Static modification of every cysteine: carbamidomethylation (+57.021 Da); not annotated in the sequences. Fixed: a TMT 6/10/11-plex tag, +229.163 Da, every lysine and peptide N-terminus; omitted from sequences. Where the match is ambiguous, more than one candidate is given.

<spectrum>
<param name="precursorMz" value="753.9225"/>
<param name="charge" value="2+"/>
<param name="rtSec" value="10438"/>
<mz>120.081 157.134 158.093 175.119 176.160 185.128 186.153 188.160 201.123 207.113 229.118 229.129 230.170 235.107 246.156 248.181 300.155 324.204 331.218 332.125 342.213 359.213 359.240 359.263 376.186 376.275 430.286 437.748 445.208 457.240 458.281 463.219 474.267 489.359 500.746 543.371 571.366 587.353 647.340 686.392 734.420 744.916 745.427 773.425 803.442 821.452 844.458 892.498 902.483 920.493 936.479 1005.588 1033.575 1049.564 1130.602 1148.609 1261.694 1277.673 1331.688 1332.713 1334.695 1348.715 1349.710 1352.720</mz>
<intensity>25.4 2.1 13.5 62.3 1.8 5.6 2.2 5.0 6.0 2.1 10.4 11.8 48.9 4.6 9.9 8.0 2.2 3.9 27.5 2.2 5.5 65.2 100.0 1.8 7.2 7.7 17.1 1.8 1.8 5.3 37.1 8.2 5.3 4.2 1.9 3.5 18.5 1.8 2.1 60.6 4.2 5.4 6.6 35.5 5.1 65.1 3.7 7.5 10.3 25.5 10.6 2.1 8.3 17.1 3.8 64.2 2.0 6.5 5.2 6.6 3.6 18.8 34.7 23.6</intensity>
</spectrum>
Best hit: EVLDSFLDLAR
Chance of being right: 99%
Mods: only the fixed ones
Share of listed intensity explained: 85%
Cleavages seen: 10 of 10
Organism: Homo sapiens
Annotation: imm. F (120.081), internal-LA-CO (157.134), y1-NH3+ (158.093), y1+ (175.119), internal-LA (185.128), internal-LD-CO (201.123), internal-SF-CO (207.113), internal-LD (229.118), y2-NH3+ (229.129), whole tag (230.170), internal-SF (235.107), y2+ (246.156), internal-DLA (300.155), a1+ (331.218), y3-NH3+ (342.213), b1+ (359.213), y3+ (359.240), internal-FLD (376.186), a2+ (430.286), y4-NH3+ (457.240), b2+ (458.281), internal-LDSF (463.219), y4+ (474.267), a3+ (543.371), b3+ (571.366), y5+ (587.353), b4+ (686.392), y6+ (734.420), p-H2O++ (744.916), a5+ (745.427), b5+ (773.425), y7-H2O+ (803.442), y7+ (821.452), a6+ (892.498), b6-H2O+ (902.483), b6+ (920.493), y8+ (936.479), a7+ (1005.588), b7+ (1033.575), y9+ (1049.564), b8-H2O+ (1130.602), b8+ (1148.609), b9+ (1261.694)

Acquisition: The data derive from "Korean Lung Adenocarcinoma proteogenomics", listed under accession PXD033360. Sample organism: Homo sapiens. The sample: material: lung tissue; clinical group: never-smoker lung adenocarcinoma without EGFR or ALK alteration; extract: tryptic peptides, high-pH reversed-phase fraction, global proteome; fraction: 3. The peptides result from digestion with trypsin. Data were collected with HCD fragmentation on Q Exactive.